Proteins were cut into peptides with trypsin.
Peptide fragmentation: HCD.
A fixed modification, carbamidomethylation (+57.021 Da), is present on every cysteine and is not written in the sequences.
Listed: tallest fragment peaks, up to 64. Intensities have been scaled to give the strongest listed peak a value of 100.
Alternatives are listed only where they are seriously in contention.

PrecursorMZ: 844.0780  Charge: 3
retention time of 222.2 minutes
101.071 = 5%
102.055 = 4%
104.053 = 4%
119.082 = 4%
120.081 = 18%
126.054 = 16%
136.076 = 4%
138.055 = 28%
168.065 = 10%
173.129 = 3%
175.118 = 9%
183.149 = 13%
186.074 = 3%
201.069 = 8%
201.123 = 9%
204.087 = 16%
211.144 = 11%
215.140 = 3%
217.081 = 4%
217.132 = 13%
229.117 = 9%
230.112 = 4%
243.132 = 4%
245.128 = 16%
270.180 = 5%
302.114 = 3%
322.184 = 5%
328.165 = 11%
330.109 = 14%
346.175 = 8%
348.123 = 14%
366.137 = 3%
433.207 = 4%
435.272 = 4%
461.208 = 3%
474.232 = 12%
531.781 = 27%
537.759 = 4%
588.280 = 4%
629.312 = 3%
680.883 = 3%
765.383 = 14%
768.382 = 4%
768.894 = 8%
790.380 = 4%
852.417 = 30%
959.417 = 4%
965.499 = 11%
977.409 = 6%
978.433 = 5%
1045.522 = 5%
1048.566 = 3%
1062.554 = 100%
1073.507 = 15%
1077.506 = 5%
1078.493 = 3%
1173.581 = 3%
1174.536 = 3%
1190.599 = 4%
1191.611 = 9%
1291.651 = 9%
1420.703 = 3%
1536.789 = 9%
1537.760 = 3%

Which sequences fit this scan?
MSEITTSSSAPFTQPLSSNEIFR
Assignment confidence: 99%

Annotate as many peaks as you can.
101.07 is imm. Q; 102.06 is imm. E; 104.05 is imm. M; 120.08 is imm. F; 173.13 is int. LS-CO; 175.12 is y1; 183.15 is int. PL-CO; 201.07 is b2-H2O; 201.12 is int. LS; 211.14 is int. PL; 215.14 is int. IT; 217.08 is int. SE; 217.13 is int. PF-CO; 230.11 is int. TQ; 243.13 is int. EI; 245.13 is int. PF; 322.18 is y2; 328.17 is int. PFT-H2O; 330.11 is b3-H2O; 346.18 is int. PFT; 348.12 is b3; 433.21 is a4; 435.27 is y3; 461.21 is b4; 474.23 is int. PFTQ; 531.78 is y9++; 765.38 is y6; 768.38 is y13++; 852.42 is y7; 965.50 is y8; 977.41 is b10-H2O; 1045.52 is y9-NH3; 1062.55 is y9; 1173.58 is y10-NH3; 1190.60 is y10; 1291.65 is y11; 1420.70 is y12-H2O

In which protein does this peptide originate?
DNA-directed RNA polymerase III subunit RPC3 (POLR3C, Q9BUI4), residues 273 to 295.

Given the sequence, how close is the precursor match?
A theoretical m/z of 844.0758 puts the error at +2.5 ppm.